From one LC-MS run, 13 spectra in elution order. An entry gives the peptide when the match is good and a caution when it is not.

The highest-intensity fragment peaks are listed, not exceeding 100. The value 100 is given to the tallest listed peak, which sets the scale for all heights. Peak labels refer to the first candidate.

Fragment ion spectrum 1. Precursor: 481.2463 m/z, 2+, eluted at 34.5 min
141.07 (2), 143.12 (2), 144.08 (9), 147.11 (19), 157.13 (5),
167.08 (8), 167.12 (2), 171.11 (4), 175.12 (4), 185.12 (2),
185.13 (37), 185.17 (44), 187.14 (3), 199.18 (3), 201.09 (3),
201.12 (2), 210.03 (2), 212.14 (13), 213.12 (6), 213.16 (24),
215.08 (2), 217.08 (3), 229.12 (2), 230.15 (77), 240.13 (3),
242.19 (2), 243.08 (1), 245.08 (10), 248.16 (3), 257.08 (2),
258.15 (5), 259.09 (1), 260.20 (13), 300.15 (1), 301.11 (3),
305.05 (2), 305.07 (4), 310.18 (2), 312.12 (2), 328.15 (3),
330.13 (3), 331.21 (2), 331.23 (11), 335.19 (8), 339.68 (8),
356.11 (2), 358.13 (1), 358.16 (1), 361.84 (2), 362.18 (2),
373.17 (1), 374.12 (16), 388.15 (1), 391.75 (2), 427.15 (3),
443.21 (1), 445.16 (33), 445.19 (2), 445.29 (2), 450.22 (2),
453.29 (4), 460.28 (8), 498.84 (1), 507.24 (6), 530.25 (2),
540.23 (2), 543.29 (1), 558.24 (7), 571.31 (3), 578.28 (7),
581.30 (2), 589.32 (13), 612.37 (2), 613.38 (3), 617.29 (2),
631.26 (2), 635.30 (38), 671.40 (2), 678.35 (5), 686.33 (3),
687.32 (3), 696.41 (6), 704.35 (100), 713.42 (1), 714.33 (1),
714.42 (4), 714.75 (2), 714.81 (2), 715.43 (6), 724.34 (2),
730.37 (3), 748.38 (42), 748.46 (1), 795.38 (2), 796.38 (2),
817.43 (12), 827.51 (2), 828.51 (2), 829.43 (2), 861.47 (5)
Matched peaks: y1 147.11, a2 230.15, b2-H2O 240.13, y2-H2O 242.19, b2 258.15, y2 260.20, EEA-H2O internal 312.12, EEA internal 330.13, y3 331.23, DEE-H2O internal 356.11, LDE internal 358.16, b3 373.17, DEE internal 374.12, EEAI internal 443.21, DEEA internal 445.16, y4 460.28, y5-H2O 571.31, y5 589.32, b5 631.26, y6-H2O 686.33, y6-NH3 687.32, y6 704.35, y7 817.43
Assignment: [Carbamidomethyl]-SLDEEAIK - 80% / something unlisted - 20%

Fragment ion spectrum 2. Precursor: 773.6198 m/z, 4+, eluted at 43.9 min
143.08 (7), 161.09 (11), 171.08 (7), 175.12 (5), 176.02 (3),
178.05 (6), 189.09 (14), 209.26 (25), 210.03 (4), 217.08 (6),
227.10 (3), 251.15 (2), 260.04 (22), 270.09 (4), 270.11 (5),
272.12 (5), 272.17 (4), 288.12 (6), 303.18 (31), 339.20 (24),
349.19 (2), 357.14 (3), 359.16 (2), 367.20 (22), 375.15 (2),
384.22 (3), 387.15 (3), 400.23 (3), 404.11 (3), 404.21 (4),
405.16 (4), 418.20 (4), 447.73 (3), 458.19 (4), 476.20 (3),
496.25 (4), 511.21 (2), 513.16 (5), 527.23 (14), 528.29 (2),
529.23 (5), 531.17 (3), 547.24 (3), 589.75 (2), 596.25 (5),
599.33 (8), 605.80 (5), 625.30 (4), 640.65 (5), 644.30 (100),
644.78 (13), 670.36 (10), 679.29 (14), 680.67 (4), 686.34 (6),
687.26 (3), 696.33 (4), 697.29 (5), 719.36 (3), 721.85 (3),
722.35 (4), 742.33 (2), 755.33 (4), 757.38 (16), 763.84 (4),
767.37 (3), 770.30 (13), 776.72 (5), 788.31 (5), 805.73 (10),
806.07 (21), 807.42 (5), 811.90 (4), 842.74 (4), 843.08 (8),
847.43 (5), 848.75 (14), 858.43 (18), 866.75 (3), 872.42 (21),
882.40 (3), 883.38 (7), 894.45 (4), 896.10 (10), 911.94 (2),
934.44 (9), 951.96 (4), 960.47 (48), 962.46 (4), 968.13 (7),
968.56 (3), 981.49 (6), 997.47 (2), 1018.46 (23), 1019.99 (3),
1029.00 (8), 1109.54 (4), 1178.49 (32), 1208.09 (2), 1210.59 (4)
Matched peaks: a2 161.09, b2-H2O 171.08, y1 175.12, b2 189.09, TDA-H2O internal 270.11, b3-H2O 272.12, y2 272.17, TDA internal 288.12, TDAA internal 359.16, STDA internal 375.15, b4-H2O 387.15, y3 400.23, y7++ 404.21, b4 405.16, y8++ 447.73, b5-H2O 458.19, b5 476.20, y4 528.29, b6-H2O 529.23, y5 599.33, y11++ 605.80, y20+++ 640.65, y6 670.36, y21+++ 686.34, y14++ 719.36, y24+++ 776.72, y25+++ 805.73, y25+++ 13C 806.07, y7 807.42, y17++ 811.90, y18++ 847.43, y26+++ 848.75, y27+++ 872.42, y8 894.45, y28+++ 896.10, y19++ 911.94, y29+++ 934.44, y20-NH3++ 951.96, y20++ 960.47, y30+++ 968.13, y9 981.49, y21-H2O++ 1019.99, y21++ 1029.00, y10 1109.54, y25++ 1208.09, y11 1210.59
Assignment: TSTDAAESSALHPEAGGAGGLTQSSHAAQQPR via the M+1 peak - 99%
Mods: none

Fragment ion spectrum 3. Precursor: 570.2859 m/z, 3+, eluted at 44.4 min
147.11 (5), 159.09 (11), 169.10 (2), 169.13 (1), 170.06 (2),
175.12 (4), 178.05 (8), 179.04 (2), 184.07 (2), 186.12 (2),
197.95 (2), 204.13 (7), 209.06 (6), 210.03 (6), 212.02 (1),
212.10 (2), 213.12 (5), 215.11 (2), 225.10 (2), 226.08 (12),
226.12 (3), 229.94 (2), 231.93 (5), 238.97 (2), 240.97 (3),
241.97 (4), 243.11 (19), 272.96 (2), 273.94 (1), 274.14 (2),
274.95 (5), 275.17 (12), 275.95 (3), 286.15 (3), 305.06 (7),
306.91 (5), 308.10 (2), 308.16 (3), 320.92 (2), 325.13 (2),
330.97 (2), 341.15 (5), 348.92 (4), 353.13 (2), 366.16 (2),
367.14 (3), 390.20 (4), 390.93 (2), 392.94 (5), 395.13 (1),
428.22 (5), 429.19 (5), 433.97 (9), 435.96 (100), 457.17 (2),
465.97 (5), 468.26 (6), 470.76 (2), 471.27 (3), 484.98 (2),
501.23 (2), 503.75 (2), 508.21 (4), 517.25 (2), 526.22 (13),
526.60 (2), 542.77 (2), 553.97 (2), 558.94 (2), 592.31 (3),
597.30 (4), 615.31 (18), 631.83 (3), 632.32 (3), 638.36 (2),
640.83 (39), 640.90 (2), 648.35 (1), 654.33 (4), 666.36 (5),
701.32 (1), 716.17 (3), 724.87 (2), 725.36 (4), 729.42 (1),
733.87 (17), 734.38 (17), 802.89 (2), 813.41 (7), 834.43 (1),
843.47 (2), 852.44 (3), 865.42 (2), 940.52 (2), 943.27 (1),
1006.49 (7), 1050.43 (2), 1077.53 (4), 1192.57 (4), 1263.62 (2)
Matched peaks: y1 147.11, imm W 159.09, y2-H2O 186.12, y2 204.13, a2 215.11, b2-H2O 225.10, b2-NH3 226.08, b2 243.11, y3 275.17, y6++ 308.16, PQD internal 341.15, y4 390.20, b3 429.19, PVRD internal 468.26, y5-NH3 501.23, y10++ 542.77, y11++ 592.31, y6-H2O 597.30, y6 615.31, y12-H2O++ 631.83, y12-NH3++ 632.32, y12++ 640.83, PVRDPT internal 666.36, y13-H2O++ 724.87, y13-NH3++ 725.36, y13++ 733.87, y13++ 13C 734.38, y8 813.41
Assignment: NQWPVRDPTPQDAGK - 99%
Mods: none

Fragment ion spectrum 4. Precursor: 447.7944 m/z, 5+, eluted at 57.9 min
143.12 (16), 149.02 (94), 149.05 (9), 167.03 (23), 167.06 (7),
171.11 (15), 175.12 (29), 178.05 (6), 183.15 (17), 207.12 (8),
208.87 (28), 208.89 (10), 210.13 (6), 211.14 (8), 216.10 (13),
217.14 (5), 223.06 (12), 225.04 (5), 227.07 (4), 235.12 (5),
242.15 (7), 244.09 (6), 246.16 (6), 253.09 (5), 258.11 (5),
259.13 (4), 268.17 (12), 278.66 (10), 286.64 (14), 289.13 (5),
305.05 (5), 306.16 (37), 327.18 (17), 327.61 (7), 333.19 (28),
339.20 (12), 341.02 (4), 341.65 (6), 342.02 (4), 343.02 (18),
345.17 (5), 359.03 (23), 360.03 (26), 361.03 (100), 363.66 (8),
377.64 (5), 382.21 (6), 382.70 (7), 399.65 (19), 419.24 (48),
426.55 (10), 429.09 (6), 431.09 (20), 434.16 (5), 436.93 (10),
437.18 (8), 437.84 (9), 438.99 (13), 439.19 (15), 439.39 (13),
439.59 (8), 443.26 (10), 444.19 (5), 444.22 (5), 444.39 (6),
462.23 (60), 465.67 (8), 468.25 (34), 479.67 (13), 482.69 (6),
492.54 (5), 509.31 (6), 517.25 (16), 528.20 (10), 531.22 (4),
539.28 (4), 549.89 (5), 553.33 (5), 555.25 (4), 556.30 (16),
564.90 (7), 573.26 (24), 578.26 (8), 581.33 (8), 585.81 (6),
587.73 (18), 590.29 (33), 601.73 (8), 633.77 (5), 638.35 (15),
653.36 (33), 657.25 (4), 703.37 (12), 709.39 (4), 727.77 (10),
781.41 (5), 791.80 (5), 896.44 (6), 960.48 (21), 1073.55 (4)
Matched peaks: y1 175.12, y3++ 210.13, b2 216.10, y4++ 278.66, y2-NH3 289.13, y2 306.16, y5++ 327.18, y8+++ 345.17, y6-NH3++ 382.70, y3 419.24, y10+++ 426.55, precursor-H2O^5 444.19, precursor-NH3^5 444.39, y8++ 517.25, y4-NH3 539.28, y4 556.30, y5 653.36, b12++ 727.77, y6 781.41, b13++ 791.80, y7 896.44
Assignment: SQTNLTDC[Carbamidomethyl]PFHDQPHLMR plus a calcium ion in place of two protons (+37.947 Da), site not determined - 90%

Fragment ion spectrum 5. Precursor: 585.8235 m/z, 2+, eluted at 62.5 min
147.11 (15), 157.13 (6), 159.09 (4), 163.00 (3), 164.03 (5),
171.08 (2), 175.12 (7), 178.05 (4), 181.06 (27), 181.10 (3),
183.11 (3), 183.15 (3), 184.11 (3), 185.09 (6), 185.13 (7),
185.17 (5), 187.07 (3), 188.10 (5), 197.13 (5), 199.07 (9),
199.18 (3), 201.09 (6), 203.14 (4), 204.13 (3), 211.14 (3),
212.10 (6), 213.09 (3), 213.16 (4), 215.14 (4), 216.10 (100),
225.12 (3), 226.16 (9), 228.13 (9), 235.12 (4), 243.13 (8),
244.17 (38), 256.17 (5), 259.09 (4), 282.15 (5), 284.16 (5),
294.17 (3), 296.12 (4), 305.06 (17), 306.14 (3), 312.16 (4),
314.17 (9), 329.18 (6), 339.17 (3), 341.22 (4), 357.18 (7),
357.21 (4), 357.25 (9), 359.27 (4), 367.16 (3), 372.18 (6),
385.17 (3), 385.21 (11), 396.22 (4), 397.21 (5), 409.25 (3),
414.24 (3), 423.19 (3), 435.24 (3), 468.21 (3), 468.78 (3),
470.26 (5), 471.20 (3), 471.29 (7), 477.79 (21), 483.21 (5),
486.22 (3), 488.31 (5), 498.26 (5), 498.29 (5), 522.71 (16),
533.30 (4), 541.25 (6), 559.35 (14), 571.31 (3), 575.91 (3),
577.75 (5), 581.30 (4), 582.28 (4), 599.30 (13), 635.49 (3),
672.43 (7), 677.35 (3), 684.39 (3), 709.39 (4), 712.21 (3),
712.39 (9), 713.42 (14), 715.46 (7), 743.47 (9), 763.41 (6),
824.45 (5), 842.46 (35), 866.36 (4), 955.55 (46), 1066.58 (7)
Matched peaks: y1 147.11, LP-CO internal 183.15, a2 188.10, b2-NH3 199.07, LP internal 211.14, IE-CO internal 215.14, b2 216.10, IE-H2O internal 225.12, y2-H2O 226.16, LN internal 228.13, IE internal 243.13, y2 244.17, EE internal 259.09, b3-NH3 312.16, b3 329.18, ELN-H2O internal 339.17, LNL internal 341.22, ELN internal 357.18, y6++ 357.21, y3 357.25, IEE internal 372.18, ELNL internal 470.26, y4 471.29, EELN internal 486.22, y9-H2O++ 533.30, y6 713.42, y7-H2O 824.45, y7 842.46, y8 955.55, y9-NH3 1066.58
Assignment: SQIEELNLPK - 99%
Mods: none

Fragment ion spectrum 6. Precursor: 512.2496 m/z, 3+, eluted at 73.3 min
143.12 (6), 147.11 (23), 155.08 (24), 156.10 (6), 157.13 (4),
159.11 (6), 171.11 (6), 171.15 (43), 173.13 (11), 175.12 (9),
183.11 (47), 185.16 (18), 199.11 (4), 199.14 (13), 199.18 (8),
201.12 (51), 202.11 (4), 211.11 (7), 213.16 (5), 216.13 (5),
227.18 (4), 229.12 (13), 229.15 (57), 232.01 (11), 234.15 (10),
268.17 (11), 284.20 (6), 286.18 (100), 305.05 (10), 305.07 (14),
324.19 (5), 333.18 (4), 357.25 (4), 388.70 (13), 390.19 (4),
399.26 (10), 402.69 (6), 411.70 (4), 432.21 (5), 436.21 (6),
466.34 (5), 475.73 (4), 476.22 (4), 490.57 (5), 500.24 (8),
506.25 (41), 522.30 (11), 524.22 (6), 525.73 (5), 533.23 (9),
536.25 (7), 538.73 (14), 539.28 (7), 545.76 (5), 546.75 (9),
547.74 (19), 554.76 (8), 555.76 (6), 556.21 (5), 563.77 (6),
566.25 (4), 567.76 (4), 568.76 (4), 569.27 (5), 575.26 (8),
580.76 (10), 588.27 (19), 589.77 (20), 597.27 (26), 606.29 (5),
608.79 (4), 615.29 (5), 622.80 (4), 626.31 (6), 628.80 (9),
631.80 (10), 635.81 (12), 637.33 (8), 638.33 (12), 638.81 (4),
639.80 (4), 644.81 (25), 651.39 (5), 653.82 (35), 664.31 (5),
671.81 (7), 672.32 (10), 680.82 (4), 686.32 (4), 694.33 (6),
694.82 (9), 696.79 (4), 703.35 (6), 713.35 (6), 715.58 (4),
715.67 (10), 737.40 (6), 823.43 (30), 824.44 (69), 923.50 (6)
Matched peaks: y1 147.11, a2 201.12, b2-H2O 211.11, y2-H2O 216.13, b2 229.12, y2 234.15, b3-H2O 324.19, y12+++ 436.21, precursor-H2O+++ 506.25, y10-H2O++ 538.73, y5 539.28, y10++ 547.74, y11-H2O++ 588.27, y11++ 597.27, y6 626.31, y12-H2O++ 644.81, y12++ 653.82, y13++ 703.35, y7 713.35
Assignment: EVLVTIESSGTFSK with a calcium ion in place of two protons (+37.947 Da); the site is not settled - 90%

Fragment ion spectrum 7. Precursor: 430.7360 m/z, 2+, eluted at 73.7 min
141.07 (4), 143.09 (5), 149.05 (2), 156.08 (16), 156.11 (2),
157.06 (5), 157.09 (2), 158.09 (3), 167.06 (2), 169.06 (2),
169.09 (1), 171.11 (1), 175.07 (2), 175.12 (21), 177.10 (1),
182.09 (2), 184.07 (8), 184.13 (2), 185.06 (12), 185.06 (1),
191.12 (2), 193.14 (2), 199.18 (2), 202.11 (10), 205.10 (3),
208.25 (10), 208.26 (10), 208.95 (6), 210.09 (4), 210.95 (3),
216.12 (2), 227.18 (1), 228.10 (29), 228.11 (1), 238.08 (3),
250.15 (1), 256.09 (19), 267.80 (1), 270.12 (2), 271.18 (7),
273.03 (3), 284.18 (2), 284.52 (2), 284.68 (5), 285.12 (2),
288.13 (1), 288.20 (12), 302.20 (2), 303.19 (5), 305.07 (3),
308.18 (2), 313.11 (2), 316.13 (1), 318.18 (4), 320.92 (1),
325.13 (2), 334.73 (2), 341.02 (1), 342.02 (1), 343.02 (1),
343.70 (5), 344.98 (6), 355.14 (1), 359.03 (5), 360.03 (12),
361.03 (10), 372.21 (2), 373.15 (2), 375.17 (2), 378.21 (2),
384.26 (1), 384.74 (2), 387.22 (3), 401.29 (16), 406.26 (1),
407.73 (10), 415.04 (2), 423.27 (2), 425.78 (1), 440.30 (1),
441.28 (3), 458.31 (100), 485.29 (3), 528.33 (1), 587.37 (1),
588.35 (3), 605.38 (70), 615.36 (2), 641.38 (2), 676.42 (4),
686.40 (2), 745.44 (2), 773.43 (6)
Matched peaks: S[Dehydrated]A internal 141.07, a2 157.06, y1-NH3 158.09, GL internal 171.11, y1 175.12, FG-CO internal 177.10, b2 185.06, LL-CO internal 199.18, FG internal 205.10, LL internal 227.18, a3 228.10, b3-H2O 238.08, b3 256.09, S[Dehydrated]AF-H2O internal 270.12, y2-NH3 271.18, S[Dehydrated]AF internal 288.13, y2 288.20, y5++ 303.19, FGL internal 318.18, y3-NH3 384.26, y3 401.29, y4-H2O 440.30, y4-NH3 441.28, y4 458.31, y5-NH3 588.35, y5 605.38, y6 676.42, y7 745.44
Assignment: DS[Dehydrated]AFGLLR - 50% / D[Dehydrated]SAFGLLR - 40%
Too few site-determining ions to place the modification firmly.

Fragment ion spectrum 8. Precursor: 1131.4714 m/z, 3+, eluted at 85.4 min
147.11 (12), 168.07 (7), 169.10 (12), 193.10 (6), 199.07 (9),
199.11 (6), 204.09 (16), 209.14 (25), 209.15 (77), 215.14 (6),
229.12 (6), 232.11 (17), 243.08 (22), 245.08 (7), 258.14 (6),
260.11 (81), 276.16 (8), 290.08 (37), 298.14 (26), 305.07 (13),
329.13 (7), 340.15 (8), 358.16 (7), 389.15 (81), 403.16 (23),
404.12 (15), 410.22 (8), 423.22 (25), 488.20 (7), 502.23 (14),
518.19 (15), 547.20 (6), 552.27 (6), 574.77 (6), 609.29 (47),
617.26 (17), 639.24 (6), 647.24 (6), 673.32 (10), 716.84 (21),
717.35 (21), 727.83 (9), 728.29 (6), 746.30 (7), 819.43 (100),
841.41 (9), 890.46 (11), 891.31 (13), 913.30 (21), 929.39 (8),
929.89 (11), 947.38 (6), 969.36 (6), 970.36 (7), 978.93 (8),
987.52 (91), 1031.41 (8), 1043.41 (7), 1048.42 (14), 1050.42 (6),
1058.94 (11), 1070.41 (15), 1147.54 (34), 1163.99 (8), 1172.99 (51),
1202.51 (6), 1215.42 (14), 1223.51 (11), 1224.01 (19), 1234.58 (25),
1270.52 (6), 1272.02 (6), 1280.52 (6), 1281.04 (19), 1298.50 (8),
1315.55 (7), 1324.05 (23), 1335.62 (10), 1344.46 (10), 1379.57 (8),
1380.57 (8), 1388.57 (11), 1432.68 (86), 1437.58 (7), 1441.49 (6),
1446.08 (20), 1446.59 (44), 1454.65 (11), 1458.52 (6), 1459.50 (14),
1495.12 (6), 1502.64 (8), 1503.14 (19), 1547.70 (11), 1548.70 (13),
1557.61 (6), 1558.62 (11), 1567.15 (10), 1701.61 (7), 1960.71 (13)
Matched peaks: y1 147.11, PA internal 169.10, TP internal 199.11, LD internal 229.12, a2 232.11, DE internal 245.08, y2-H2O 258.14, b2 260.11, y2 276.16, C[Carbamidomethyl]E internal 290.08, C[Carbamidomethyl]PA internal 329.13, ELD-H2O internal 340.15, ELD internal 358.16, b3 389.15, C[Carbamidomethyl]EL internal 403.16, y7++ 410.22, y3 423.22, PMC[Carbamidomethyl]V internal 488.20, b4 502.23, C[Carbamidomethyl]ELD internal 518.19, y4 552.27, y5 609.29, b5 617.26, PIGEFE internal 673.32, y13++ 716.84, y13++ 13C 717.35, b6-H2O 728.29, b6 746.30, y7 819.43, y8 890.46, y16++ 929.39, y16++ 13C 929.89, b8 947.38, y17++ 978.93, y9 987.52, b9-NH3 1031.41, b9 1048.42, y18-NH3++ 1050.42, y18++ 1058.94, y10 1147.54, y20-H2O++ 1163.99, y20++ 1172.99, y21++ 1223.51, y21++ 13C 1224.01, y11 1234.58, y22-NH3++ 1272.02, y22++ 1280.52, y23-NH3++ 1315.55, y23++ 1324.05, y12 1335.62, y24-H2O++ 1379.57, y24++ 1388.57, y13 1432.68, y25-NH3++ 1437.58, y25++ 1446.08, y25++ 13C 1446.59, y26++ 1502.64, y26++ 13C 1503.14, y27-NH3++ 1558.62, y27++ 1567.15, b16 1960.71
Assignment: VC[Carbamidomethyl]ELDESNTPMC[Carbamidomethyl]VC[Carbamidomethyl]QDPTSC[Carbamidomethyl]PAPIGEFEK + a sodium ion in place of a proton (+21.982 Da) (site open) - 90%

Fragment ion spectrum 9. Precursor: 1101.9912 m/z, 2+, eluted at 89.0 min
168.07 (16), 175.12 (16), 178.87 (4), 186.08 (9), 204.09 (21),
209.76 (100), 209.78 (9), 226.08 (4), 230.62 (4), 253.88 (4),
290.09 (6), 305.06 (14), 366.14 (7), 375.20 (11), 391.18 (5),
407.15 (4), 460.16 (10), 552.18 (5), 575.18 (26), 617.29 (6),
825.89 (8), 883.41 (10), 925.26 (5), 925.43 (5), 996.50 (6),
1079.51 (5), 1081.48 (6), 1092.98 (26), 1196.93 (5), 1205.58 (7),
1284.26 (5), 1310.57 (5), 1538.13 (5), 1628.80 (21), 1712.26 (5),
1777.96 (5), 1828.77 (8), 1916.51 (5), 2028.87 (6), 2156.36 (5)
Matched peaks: y1 175.12, y3 375.20, b5 460.16, b6 575.18, precursor-H2O++ 1092.98, y10 1205.58, y13 1628.80, b16 1828.77, b18 2028.87
Assignment: HGAGDDYFIPSQEFLEAER, carrying a sodium ion in place of a proton (+21.982 Da) at an undetermined site - 40% / something unlisted - 60%

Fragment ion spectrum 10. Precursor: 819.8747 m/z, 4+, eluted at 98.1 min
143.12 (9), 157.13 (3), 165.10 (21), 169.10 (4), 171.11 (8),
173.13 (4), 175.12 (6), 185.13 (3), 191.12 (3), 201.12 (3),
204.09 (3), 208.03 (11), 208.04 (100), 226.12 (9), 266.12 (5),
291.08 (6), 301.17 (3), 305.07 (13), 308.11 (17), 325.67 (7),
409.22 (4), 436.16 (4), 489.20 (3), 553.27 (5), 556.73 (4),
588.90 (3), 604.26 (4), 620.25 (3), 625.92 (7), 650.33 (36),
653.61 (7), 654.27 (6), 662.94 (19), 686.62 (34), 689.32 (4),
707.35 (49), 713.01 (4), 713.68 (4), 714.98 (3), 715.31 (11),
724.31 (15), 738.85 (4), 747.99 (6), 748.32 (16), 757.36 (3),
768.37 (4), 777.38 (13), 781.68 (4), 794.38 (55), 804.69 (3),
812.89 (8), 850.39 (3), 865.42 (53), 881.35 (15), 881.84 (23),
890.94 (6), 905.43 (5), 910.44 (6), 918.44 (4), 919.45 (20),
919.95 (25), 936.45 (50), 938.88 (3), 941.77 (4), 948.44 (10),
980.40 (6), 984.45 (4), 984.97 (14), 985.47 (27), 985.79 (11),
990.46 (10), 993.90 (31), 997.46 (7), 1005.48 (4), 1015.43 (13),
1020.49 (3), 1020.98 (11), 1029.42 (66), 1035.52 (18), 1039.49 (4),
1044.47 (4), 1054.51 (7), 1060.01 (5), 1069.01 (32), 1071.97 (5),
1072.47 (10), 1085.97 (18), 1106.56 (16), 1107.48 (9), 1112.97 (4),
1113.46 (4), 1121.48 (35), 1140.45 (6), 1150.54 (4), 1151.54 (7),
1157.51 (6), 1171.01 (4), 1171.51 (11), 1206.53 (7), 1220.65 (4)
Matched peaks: no ion series assigned
Assignment: unidentified

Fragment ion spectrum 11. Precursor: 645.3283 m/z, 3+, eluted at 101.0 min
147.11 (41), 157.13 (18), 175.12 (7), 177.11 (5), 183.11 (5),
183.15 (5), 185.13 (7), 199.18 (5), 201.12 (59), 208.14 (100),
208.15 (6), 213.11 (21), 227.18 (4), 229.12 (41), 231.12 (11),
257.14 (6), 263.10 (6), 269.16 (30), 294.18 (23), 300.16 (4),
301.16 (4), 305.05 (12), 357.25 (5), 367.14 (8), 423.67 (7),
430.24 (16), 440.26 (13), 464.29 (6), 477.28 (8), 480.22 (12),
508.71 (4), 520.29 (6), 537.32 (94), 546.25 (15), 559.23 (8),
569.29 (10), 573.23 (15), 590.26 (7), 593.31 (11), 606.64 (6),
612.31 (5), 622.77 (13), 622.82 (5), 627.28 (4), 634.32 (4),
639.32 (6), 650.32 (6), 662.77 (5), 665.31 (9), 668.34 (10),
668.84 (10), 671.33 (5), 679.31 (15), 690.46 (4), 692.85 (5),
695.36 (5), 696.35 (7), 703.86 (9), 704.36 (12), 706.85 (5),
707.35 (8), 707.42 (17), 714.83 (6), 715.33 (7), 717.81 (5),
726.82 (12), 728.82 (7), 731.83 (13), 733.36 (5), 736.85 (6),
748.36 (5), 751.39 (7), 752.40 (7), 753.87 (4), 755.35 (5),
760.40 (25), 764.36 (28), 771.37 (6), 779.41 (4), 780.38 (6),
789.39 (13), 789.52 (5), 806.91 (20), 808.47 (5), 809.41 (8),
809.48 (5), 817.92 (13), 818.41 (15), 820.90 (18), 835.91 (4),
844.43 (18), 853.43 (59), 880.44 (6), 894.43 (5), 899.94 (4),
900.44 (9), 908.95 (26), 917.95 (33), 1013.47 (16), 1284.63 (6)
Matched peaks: y1 147.11, a2 201.12, b2 229.12, y2 294.18, b3 300.16, y4 464.29, y16+++ 569.29, b11++ 573.23, y17+++ 612.31, b12++ 622.77, precursor-H2O+++ 639.32, y12++ 668.34, y12++ 13C 668.84, b13++ 679.31, y6 690.46, y13++ 703.86, y13++ 13C 704.36, y14-H2O++ 751.39, b15-H2O++ 755.35, y14++ 760.40, b15++ 764.36, y7 789.52, y15-NH3++ 809.41, y15++ 817.92, y15++ 13C 818.41, b16++ 820.90, y16-H2O++ 844.43, y16++ 853.43, b17++ 894.43, y17-H2O++ 908.95, y17++ 917.95
Assignment: VEADLAGHGQEVLIGLFK, carrying a calcium ion in place of two protons (+37.947 Da) at an undetermined site - 90%

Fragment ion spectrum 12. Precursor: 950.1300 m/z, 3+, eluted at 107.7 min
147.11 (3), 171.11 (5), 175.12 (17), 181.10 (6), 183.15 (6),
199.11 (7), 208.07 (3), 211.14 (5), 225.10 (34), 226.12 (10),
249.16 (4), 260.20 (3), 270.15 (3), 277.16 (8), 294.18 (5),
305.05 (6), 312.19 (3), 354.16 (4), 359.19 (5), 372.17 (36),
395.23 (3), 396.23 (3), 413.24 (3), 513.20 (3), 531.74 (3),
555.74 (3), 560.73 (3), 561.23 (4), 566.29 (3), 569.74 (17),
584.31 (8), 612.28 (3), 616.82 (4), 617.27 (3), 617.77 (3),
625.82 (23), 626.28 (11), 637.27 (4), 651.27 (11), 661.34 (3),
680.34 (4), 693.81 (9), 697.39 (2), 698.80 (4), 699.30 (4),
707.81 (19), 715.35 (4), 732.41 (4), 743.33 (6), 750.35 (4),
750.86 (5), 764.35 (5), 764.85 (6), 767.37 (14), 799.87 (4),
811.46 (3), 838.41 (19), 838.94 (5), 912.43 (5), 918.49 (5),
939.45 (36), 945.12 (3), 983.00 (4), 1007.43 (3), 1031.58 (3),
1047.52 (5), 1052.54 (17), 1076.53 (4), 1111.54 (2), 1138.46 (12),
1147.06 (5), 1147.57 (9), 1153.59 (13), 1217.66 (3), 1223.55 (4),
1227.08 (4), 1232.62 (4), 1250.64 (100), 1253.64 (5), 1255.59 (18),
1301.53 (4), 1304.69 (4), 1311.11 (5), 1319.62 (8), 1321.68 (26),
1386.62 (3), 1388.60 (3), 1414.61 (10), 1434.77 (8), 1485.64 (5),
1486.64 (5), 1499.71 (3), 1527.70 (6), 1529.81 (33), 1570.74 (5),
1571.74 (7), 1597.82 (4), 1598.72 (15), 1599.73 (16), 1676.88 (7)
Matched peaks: PT-CO internal 171.11, y1 175.12, PT-H2O internal 181.10, a2 183.15, PT internal 199.11, b2 211.14, PQ internal 226.12, IY-CO internal 249.16, APT internal 270.15, IY internal 277.16, PTL-H2O internal 294.18, PTL internal 312.19, b4 396.23, PTLT internal 413.24, y4 566.29, y11-H2O++ 616.82, y11++ 625.82, y12++ 661.34, y5 680.34, y6 767.37, y7 838.41, y24+++ 912.43, y8 939.45, b9 1007.43, y9 1052.54, y19++ 1111.54, b10 1138.46, y20++ 1147.06, y20++ 13C 1147.57, y10 1153.59, y21++ 1227.08, y11-H2O 1232.62, y11 1250.64, y22++ 1255.59, y23-NH3++ 1311.11, y23++ 1319.62, y12 1321.68, a12 1386.62, b12 1414.61, y13 1434.77, a13 1499.71, b13 1527.70, a14 1570.74, a14 13C 1571.74, y14 1597.82, b14 1598.72, b14 13C 1599.73
Assignment: LPQGC[Carbamidomethyl]AEQTMIYLAPTLTASNYLDR and a sodium ion in place of a proton (+21.982 Da), position not fixed by the fragments - 90%

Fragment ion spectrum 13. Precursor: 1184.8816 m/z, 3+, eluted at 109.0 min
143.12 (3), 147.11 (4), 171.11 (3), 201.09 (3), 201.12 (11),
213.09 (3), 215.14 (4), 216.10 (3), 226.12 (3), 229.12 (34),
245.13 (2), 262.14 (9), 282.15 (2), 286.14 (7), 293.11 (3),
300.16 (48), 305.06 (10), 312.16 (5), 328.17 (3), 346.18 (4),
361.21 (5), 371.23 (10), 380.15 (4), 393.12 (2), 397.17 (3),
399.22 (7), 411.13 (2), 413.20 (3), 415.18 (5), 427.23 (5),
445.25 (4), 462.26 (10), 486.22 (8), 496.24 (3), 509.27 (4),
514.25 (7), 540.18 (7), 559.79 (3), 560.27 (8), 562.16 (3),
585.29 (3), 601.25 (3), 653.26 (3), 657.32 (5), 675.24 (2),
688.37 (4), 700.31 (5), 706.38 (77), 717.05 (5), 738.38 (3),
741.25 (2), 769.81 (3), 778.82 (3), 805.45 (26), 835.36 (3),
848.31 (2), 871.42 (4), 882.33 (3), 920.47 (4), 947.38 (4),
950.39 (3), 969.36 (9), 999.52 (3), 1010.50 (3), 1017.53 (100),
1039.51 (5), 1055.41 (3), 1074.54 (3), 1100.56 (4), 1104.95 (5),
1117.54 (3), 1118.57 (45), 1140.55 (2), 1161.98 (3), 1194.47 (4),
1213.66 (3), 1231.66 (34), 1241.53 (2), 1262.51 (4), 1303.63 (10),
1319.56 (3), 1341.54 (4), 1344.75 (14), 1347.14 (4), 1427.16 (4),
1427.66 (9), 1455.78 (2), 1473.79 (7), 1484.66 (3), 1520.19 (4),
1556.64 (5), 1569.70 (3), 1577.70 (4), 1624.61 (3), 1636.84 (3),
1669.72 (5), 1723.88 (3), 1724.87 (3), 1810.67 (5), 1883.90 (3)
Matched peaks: no ion series assigned
Assignment: unassigned

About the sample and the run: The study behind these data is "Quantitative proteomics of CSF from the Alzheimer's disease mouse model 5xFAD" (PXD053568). The sample was obtained from Mus musculus. The sample: material: cerebrospinal fluid. The digesting enzyme was trypsin. Instrument = Q Exactive HF; fragmentation = HCD.